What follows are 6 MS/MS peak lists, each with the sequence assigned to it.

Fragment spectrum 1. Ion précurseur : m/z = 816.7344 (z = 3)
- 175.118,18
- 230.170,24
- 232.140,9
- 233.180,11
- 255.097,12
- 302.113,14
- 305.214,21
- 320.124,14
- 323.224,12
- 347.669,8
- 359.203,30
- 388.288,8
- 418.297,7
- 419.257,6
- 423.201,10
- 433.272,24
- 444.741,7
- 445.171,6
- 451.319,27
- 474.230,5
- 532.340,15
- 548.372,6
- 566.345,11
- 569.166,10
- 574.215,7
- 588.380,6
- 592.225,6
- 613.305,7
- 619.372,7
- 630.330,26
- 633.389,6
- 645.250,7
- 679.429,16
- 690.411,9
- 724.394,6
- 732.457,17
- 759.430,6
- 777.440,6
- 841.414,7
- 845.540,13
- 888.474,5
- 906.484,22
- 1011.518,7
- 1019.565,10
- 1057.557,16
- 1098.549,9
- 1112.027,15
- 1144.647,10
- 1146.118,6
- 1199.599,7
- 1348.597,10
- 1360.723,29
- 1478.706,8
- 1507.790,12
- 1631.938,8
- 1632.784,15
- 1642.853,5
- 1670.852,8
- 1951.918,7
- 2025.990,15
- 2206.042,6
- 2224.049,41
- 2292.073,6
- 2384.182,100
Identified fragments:
m/z 175.118: y1
m/z 305.214: cleaved tag
m/z 347.669: y5++
m/z 359.203: y3-CH4SO
m/z 423.201: y3
m/z 433.272: b1
m/z 474.230: y4-CH4SO
m/z 532.340: b2
m/z 619.372: b3
m/z 630.330: y5-CH4SO
m/z 690.411: b4
m/z 759.430: b5-H2O
m/z 777.440: b5
m/z 888.474: b6-H2O
m/z 906.484: b6
m/z 1019.565: b7
m/z 1478.706: y13-CH4SO
m/z 1951.918: y18-CH4SO
m/z 2025.990: b16
Ranked matches: {"[+304.2071]-QVSASELC[+45.9877]TSGILDRDTM[+15.9949]R": "probable, 90%"}
Species: Mus musculus

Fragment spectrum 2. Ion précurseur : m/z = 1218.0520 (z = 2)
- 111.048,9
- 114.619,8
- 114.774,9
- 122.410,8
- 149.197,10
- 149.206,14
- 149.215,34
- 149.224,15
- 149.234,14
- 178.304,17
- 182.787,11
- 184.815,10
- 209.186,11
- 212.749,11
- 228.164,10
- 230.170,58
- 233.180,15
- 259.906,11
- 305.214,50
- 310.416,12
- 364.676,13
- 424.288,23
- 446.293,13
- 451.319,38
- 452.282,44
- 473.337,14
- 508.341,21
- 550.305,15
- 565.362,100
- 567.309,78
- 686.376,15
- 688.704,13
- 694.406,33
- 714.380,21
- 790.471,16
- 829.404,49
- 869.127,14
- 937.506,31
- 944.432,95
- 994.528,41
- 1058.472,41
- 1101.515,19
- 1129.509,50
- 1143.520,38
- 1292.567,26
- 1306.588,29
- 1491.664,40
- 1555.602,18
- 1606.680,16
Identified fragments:
m/z 305.214: cleaved tag
m/z 424.288: a1
m/z 451.319: y1
m/z 452.282: b1
m/z 508.341: y2
m/z 565.362: y3
m/z 567.309: b2
m/z 686.376: a3
m/z 694.406: y4
m/z 714.380: b3
m/z 829.404: b4
m/z 937.506: y6
m/z 944.432: b5
m/z 994.528: y7
m/z 1058.472: b7
m/z 1101.515: a8
m/z 1129.509: b8
m/z 1143.520: y8
m/z 1292.567: b9
m/z 1306.588: y9
m/z 1491.664: y12
m/z 1555.602: b12
m/z 1606.680: y13
Ranked matches: {"[+304.2071]-FDFDDGGAYC[+45.9877]GGWEGGK[+304.2071]": "probable, 90%"}
Species: Mus musculus

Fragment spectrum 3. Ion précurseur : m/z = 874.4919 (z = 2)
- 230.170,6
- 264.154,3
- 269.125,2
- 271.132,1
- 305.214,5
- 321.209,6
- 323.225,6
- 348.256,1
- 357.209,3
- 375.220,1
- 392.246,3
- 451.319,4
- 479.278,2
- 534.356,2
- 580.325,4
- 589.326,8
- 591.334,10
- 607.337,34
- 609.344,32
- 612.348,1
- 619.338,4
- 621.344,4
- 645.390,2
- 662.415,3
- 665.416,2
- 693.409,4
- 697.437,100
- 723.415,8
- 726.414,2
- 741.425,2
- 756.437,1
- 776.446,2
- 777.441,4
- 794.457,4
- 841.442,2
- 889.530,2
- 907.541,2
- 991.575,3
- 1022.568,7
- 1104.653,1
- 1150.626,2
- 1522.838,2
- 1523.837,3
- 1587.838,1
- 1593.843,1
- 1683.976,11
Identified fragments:
m/z 305.214: cleaved tag
m/z 392.246: b1
m/z 451.319: y1
m/z 479.278: b2
m/z 534.356: y2-CH4SO
m/z 580.325: b3
m/z 662.415: y3-CH4SO
m/z 665.416: a4
m/z 693.409: b4
m/z 726.414: y3
m/z 776.446: b5-H2O
m/z 777.441: y4-CH4SO
m/z 794.457: b5
m/z 841.442: y4
m/z 889.530: b6-H2O
m/z 907.541: b6
m/z 991.575: y6-CH4SO
m/z 1022.568: b7
m/z 1104.653: y7-CH4SO
m/z 1150.626: b8
Ranked matches: {"(tmtpro)-SSTITIDQM(ox)K(tmtpro)": "probable, 90%"}
Mods: a TMTpro tag on the N-terminus, oxidation on M9 and a TMTpro tag on K10; Formula: C62[13C]14H132N14[15N]4O25S; Precursor error: +0.6 ppm; Intensity explained: 19%; Bonds covered: 9 of 9; Species: Mus musculus

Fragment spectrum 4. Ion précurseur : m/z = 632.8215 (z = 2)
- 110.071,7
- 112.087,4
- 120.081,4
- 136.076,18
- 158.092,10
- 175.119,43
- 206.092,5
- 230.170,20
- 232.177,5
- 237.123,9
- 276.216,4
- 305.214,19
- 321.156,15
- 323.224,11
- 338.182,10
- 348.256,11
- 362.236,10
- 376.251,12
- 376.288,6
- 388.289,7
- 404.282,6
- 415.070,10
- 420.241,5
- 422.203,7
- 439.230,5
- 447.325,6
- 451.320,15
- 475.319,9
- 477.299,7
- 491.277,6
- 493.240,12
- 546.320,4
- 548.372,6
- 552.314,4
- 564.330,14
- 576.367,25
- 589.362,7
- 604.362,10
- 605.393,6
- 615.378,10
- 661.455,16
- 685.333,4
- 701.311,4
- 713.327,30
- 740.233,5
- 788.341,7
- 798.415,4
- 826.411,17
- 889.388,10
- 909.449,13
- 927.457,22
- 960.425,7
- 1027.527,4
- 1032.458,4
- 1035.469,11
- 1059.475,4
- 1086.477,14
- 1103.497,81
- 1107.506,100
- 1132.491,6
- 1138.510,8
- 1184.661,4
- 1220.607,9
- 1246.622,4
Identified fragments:
m/z 112.087: R-NH3 immonium
m/z 136.076: Y immonium
m/z 158.092: y1-NH3
m/z 175.119: y1
m/z 305.214: cleaved tag
m/z 321.156: y2-NH3
m/z 338.182: y2
m/z 348.256: a1
m/z 376.251: b1
m/z 422.203: y3-NH3
m/z 439.230: y3
m/z 477.299: b2
m/z 546.320: b3-H2O
m/z 552.314: y4
m/z 564.330: b3
m/z 685.333: a4
m/z 701.311: y5
m/z 713.327: b4
m/z 788.341: y6
m/z 798.415: a5
m/z 826.411: b5
m/z 889.388: y7
m/z 909.449: b6-H2O
m/z 927.457: b6
Ranked matches: {"[+304.2071]-ATSC[+45.9877]LTYR": "probable, 90%"}
Species: Mus musculus

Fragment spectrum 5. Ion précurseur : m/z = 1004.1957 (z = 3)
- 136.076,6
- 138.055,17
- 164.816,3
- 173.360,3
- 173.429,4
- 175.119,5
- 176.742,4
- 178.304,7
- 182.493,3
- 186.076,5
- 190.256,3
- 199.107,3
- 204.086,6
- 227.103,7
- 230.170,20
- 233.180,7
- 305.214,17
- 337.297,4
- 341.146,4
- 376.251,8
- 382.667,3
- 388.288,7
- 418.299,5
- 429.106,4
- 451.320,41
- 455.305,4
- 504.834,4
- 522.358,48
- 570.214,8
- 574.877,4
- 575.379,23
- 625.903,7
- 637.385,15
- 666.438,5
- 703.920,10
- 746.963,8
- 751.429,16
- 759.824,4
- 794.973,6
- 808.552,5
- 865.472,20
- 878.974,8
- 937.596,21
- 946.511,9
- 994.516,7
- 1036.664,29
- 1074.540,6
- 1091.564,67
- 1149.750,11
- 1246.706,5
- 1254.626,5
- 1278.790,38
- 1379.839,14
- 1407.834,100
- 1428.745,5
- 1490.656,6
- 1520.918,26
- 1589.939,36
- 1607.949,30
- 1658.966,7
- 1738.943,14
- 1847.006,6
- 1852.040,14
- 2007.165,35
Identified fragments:
m/z 136.076: Y immonium
m/z 199.107: internal-PE-CO
m/z 227.103: internal-PE
m/z 305.214: cleaved tag
m/z 341.146: internal-PEN
m/z 376.251: b1
m/z 451.320: y1
m/z 522.358: y2
m/z 570.214: internal-PENND
m/z 575.379: b5++
m/z 637.385: y3
m/z 751.429: y4
m/z 808.552: b2
m/z 865.472: y5
m/z 878.974: b10++
m/z 937.596: b3
m/z 994.516: y6
m/z 1036.664: b4
m/z 1074.540: y7-NH3
m/z 1091.564: y7
m/z 1149.750: b5
m/z 1254.626: y8
m/z 1278.790: b6
m/z 1379.839: a7
m/z 1407.834: b7
m/z 1490.656: y10
m/z 1520.918: b8
m/z 1589.939: b9-H2O
m/z 1607.949: b9
m/z 1738.943: b10-H2O
Ranked matches: {"[+304.2071]-AK[+304.2071]EVLEEISC[+45.9877]YPENNDAK[+304.2071]": "probable, 90%"}
Species: Mus musculus

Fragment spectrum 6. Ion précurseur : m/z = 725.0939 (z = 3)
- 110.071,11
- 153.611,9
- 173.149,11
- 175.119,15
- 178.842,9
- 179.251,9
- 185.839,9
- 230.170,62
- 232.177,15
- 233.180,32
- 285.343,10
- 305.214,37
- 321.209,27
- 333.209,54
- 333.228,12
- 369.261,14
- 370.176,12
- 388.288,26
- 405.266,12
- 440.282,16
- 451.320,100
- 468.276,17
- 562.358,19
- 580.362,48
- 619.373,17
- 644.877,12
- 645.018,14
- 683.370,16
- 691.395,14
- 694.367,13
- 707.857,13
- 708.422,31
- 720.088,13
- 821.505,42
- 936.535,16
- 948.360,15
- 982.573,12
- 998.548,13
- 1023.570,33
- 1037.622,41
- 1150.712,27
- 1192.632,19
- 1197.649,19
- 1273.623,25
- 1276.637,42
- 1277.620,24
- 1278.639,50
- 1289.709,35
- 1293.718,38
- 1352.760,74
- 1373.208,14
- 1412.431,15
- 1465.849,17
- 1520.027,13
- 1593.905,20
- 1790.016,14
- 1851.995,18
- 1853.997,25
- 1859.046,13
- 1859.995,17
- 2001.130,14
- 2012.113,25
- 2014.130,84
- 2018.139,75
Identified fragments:
m/z 305.214: cleaved tag
m/z 369.261: b1++
m/z 451.320: y1
m/z 562.358: y2-H2O
m/z 580.362: y2
m/z 619.373: b6++
m/z 691.395: y3-NH3
m/z 708.422: y3
m/z 821.505: y4
m/z 936.535: y5
m/z 1023.570: y6
m/z 1037.622: b4
m/z 1150.712: b5
m/z 1289.709: y9-H2O
m/z 1352.760: b7
m/z 1465.849: b8
m/z 1593.905: b9
Ranked matches: {"(tmtpro)-K(tmtpro)EGNISDLQEK(tmtpro)": "secure, 99%"}
Mods: a TMTpro tag on the N-terminus, a TMTpro tag on K1 and a TMTpro tag on K11; Formula: C76[13C]21H164N18[15N]6O30; Precursor error: +1.2 ppm; Intensity explained: 36%; Bonds covered: 8 of 10; Species: Mus musculus

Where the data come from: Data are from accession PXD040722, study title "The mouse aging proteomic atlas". The sample comes from Mus musculus. Cleaved with trypsin. The experiment used Orbitrap Fusion Lumos as its mass spectrometer.